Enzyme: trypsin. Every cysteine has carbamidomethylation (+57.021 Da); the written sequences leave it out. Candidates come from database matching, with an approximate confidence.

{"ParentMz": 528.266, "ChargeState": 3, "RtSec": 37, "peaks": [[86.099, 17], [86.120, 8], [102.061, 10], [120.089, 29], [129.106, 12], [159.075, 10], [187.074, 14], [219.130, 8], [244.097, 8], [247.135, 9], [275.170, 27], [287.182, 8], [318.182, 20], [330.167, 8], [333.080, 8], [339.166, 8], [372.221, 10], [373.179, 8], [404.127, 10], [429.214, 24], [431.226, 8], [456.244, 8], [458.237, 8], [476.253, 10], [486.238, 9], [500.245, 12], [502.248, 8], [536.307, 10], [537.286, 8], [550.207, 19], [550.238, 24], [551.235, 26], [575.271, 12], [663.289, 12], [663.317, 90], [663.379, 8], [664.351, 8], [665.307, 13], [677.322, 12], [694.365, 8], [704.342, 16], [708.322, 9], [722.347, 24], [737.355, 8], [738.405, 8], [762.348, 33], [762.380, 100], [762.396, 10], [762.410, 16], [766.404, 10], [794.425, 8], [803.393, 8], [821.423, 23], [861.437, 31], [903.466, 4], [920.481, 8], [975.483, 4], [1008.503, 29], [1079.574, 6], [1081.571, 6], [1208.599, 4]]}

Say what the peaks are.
{"275.170": "y3", "550.238": "y5", "663.317": "y6", "762.380": "y7", "861.437": "y8", "431.226": "y8++", "1008.503": "y9", "1079.574": "y10", "187.074": "b2", "244.097": "b3", "722.347": "b7", "821.423": "b8", "920.481": "b9", "373.179": "y4-NH3", "1208.599": "y11-H2O", "339.166": "b4-H2O", "486.238": "b5-H2O", "704.342": "b7-H2O", "803.393": "b8-H2O", "159.075": "a2", "318.182": "int GLF", "86.099": "Imm-L/I"}

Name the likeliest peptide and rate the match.
* GEGLFAFVVLCDGAK, high, 99%

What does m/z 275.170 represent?
m/z 275.170 is identified as y3, representing the last 3 residues (GAK), charge 1+.